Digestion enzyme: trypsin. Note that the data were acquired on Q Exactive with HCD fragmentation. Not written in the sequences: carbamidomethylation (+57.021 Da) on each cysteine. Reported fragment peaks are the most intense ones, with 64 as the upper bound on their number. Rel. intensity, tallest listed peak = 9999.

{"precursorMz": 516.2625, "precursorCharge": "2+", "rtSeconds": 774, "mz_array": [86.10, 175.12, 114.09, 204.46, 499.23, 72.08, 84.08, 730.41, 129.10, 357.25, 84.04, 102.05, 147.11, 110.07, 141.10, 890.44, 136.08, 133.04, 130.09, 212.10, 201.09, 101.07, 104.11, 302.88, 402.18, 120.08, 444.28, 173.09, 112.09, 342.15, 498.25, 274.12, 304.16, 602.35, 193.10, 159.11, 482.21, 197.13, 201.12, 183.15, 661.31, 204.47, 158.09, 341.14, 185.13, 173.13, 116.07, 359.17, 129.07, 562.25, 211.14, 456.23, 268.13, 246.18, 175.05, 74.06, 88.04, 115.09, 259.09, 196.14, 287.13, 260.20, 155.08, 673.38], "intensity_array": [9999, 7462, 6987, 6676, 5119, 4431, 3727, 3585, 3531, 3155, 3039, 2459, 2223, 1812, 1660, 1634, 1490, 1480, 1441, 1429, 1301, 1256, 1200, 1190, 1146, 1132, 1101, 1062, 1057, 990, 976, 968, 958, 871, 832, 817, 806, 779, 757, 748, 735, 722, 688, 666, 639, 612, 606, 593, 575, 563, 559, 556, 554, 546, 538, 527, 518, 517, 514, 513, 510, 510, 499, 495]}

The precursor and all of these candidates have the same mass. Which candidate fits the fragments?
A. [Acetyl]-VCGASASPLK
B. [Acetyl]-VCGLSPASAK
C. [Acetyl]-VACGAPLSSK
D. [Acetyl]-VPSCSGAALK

Candidate A: [Acetyl]-VCGASASPLK. Compare the matched b and y ions: 8 for A, 4 for B, 3 for C and 3 for D.

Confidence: 0.90
Peak labels: 72.08 is Imm-V, 84.08 is Imm-K-NH3, 86.10 is Imm-L/I, 114.09 is a1+, 129.10 is y1-H2O+, 130.09 is y1-NH3+, 133.04 is Imm-C(cam), 147.11 is y1+, 260.20 is y2+, 274.12 is a2+, 287.13 is int. GASA, 357.25 is y3+, 444.28 is y4+, 602.35 is y6+, 673.38 is y7+, 730.41 is y8+, 890.44 is y9+